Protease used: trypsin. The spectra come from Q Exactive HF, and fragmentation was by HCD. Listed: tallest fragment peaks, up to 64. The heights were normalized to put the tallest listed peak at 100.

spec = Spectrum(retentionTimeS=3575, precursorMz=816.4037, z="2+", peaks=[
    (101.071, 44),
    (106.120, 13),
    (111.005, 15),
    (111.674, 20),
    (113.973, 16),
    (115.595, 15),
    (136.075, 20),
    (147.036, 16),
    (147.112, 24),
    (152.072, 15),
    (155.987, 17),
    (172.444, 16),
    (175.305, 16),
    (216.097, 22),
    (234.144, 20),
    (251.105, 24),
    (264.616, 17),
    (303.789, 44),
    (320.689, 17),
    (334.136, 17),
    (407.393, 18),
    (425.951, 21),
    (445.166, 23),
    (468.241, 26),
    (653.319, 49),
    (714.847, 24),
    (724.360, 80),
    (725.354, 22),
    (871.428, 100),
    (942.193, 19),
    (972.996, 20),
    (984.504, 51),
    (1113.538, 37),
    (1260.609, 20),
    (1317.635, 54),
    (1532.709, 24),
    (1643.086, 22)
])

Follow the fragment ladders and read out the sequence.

The 2+ precursor at m/z 816.4037 corresponds to a neutral mass of 1630.793 Da.

y series | from C-terminus | start H2O + H+ (19.018):
y1 147.112: +128.094 = K
y2 234.144: +87.032 = S
y4 468.241: +234.097 = a gap that could be A + Y, or F + S, or H + P
y6 653.319: +185.078 = a gap that could be A + N, or G + Q
y7 724.360: +71.041 = A
y8 871.428: +147.068 = F
y9 984.504: +113.076 = L/I
y10 1113.538: +129.034 = E
y11 1260.609: +147.071 = F
y12 1317.635: +57.026 = G
y14 1532.709: +215.074 = a gap that could be N + T, or Q + S
End of the y ladder to MH+: 99.09 = V

What the steps support is V[215.074]GFELFA[185.078][234.097]SK; they leave the rest open. I and L are not distinguished.

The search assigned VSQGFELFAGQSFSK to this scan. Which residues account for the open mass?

Gap 215.074 -> SQ (215.091)
Gap 185.078 -> GQ (185.080)
Gap 234.097 -> SF (234.100)
Peptide mass: 1630.799 Da (calculated).

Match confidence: firm, 99%
Peak annotations: y1 (147.11), y2 (234.14), y4 (468.24), y6 (653.32), y7 (724.36), y8 (871.43), y9 (984.50), y10 (1113.54), y11 (1260.61), y12 (1317.64), y14 (1532.71), y13-NH3++ (714.85), int. SQ (216.10), int. GFE (334.14), Q immonium (101.07)